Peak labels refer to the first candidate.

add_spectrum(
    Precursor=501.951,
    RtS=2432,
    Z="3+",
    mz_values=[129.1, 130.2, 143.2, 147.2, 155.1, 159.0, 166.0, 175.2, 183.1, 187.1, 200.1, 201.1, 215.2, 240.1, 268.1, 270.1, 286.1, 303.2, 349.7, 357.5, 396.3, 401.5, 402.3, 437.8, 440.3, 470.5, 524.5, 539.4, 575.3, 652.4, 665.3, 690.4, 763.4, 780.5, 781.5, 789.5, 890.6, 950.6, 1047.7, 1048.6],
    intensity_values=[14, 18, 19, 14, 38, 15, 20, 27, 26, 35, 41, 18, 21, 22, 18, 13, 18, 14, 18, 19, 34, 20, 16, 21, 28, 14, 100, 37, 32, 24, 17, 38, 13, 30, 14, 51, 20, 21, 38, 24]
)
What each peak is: y1 (175.2); y3 (303.2); y4 (440.3); y5 (539.4); y5++ (270.1); y6 (652.4); y7 (780.5); y9 (950.6); y10 (1047.7); y10++ (524.5); b2 (200.1); b3++ (129.1); b14++ (665.3); y2-NH3 (215.2); y3-NH3 (286.1); y7-NH3 (763.4); b2-NH3 (183.1); b3-NH3 (240.1); y7 isotope (781.5); y10 isotope (1048.6)
Peptide call: AQGTVPGIQIVHAGR
Assignment confidence: 99%
Chemical formula: C65H110N22O19
Calculated mass: 1502.8318 Da
Explained intensity: 53%
Bond coverage: 10 of 14
Measured neutral mass: 1502.831 Da
Stretches of unproven order: A1-Q2, T4-V5, G7-I8, A13-G14

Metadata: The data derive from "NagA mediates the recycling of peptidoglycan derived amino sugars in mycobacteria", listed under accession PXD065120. Material from Mycolicibacterium smegmatis was analysed. Experimental condition: material: whole cells; medium: Middlebrook 7H9; time: mid-exponential phase (OD600 0.8); genotype: wild type. The digesting enzyme was trypsin. Mass spectrometer used: Orbitrap Fusion. Fragments were measured at unit resolution, so match them within 0.5 m/z.